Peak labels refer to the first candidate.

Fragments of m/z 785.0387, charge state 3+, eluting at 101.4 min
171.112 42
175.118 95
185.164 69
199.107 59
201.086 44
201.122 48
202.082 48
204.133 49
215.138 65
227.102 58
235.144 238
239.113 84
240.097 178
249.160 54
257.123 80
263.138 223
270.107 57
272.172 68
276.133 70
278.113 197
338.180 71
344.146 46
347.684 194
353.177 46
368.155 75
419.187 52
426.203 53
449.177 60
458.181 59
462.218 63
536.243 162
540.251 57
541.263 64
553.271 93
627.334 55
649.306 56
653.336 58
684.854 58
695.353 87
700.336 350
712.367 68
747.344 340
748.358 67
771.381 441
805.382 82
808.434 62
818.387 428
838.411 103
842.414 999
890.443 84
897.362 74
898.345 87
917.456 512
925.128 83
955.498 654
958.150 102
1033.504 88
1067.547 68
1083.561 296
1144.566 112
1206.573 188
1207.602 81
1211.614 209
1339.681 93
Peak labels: y1 (175.118), y2 (338.180), y4 (553.271), y5 (700.336), y6 (771.381), y7 (842.414), y8 (955.498), y9 (1083.561), y10 (1211.614), y11 (1339.681), b2 (276.133), y4-NH3 (536.243), b8-H2O (897.362), b8-NH3 (898.345), internal-NS (202.082), internal-QQ (257.123)
Top candidate: QFANSM[Oxidation]YGVQQQLAAFNTYR 0.99
Formula: C104H153N29O32S
Share of listed intensity explained: 43%
Backbone bonds with an ion: 11 of 19
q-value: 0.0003
Order not shown by the fragments: Q1-F2, A3-V9, N17-T18

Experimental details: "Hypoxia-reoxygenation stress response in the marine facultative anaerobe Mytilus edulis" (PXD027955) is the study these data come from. Biological source: Mytilus edulis. Recorded for this sample: material: digestive gland mitochondria; extract: phosphoprotein enrichment; treatment: hypoxia-reoxygenation (10 min anoxia, 15 min reoxygenation). Proteolysis: trypsin. Instrument used: Q Exactive.